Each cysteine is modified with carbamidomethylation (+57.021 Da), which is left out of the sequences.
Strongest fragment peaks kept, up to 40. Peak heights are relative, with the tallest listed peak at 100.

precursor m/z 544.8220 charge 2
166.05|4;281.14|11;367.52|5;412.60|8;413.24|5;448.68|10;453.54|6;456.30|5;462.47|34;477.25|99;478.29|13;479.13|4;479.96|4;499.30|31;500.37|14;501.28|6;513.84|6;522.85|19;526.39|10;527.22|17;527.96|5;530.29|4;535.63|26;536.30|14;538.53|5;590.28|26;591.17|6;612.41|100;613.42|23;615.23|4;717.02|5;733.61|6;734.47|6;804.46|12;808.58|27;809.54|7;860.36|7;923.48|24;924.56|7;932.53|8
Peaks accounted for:
- 166.05: y1+
- 281.14: y2+
- 477.25: y4+
- 590.28: y5+
- 804.46: y7+
- 932.53: y8+
- 499.30: b5+
- 612.41: b6+
- 808.58: b8+
- 923.48: b9+
- 462.47: b9++
- 535.63: precursor-H2O++
- 478.29: y4+ isotope
- 500.37: b5+ isotope
- 591.17: y5+ isotope
- 613.42: b6+ isotope
- 809.54: b8+ isotope
- 924.56: b9+ isotope
Match: GVKITLPVDF, probability 99%
PTMs: none
Formula: C52H85N11O14
Monoisotopic mass: 1087.6277 Da
Precursor error: +1.6 ppm
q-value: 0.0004
Observed mass: 1087.629 Da

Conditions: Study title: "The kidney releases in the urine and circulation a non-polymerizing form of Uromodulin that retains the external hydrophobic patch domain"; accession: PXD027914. Sample organism: Homo sapiens. Recorded for this sample: method: Orbitrap Fusion Lumos, chymotrypsin digest, CID. Proteins were subjected to digestion with chymotrypsin. Fragmentation: CID. Fragment m/z values are accurate only to about 0.5.